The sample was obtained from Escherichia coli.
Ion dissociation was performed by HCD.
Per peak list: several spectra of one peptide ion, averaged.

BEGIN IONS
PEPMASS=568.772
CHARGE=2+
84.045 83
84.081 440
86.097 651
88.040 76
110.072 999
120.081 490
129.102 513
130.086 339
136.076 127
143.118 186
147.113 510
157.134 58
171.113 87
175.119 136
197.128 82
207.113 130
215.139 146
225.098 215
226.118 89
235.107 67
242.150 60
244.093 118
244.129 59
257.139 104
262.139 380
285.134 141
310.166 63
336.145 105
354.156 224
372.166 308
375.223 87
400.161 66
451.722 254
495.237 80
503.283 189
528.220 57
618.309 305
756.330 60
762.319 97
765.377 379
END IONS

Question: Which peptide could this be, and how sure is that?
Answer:
#1 FSHFN[Deamidated]GALDK	very high, 99%

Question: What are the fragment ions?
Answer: y1+ at 147.11 | y2+ at 262.14 | y3+ at 375.22 | y5+ at 503.28 | y6+ at 618.31 | y7+ at 765.38 | y8++ at 451.72 | y9++ at 495.24 | b2+ at 235.11 | b3+ at 372.17 | b7+ at 762.32 | y1-H2O+ at 129.10 | y1-NH3+ at 130.09 | y2-H2O+ at 244.13 | b3-H2O+ at 354.16 | a2+ at 207.11 | int SH at 225.10 | int GAL at 242.15 | int N[Deamidated]GA at 244.09 | int HF-CO at 257.14 | int HF at 285.13 | int HFN[Deamidated] at 400.16 | Imm-K-NH3 at 84.08 | Imm-L/I at 86.10 | Imm-D at 88.04 | Imm-H at 110.07 | Imm-F at 120.08

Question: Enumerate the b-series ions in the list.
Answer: b2, b3 and b7.

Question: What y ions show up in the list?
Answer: y1, y2, y3, y5, y6, y7, y8 and y9.

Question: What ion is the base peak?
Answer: Ion Imm-H is the peak at m/z 110.072: the immonium ion of histidine.